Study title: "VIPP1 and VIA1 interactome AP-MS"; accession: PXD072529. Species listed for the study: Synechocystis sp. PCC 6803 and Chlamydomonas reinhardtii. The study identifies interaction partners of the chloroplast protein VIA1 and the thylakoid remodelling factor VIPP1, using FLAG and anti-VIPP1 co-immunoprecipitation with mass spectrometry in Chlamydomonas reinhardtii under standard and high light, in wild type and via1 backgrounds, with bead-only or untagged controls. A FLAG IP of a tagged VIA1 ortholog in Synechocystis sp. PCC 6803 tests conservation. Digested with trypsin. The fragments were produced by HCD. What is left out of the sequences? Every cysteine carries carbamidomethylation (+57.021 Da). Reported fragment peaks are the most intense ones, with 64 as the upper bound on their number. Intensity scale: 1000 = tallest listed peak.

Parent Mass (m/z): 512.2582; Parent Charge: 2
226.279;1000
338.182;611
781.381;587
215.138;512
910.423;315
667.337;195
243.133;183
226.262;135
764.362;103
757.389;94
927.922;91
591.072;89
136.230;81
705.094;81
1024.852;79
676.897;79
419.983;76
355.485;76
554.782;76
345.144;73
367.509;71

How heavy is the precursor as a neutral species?
The expression (m/z − 1.00728) × 2 evaluates to 1022.502 Da.

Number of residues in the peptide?
Its length is 8 residues.

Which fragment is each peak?
338.182 -> y2 +YR; 667.337 -> y5 +TLD; 781.381 -> y6 +N; 910.423 -> y7 +E; 243.133 -> b2 +LE; 764.362 -> y6-NH3; 215.138 -> a2

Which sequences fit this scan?
- LENTLDYR - very high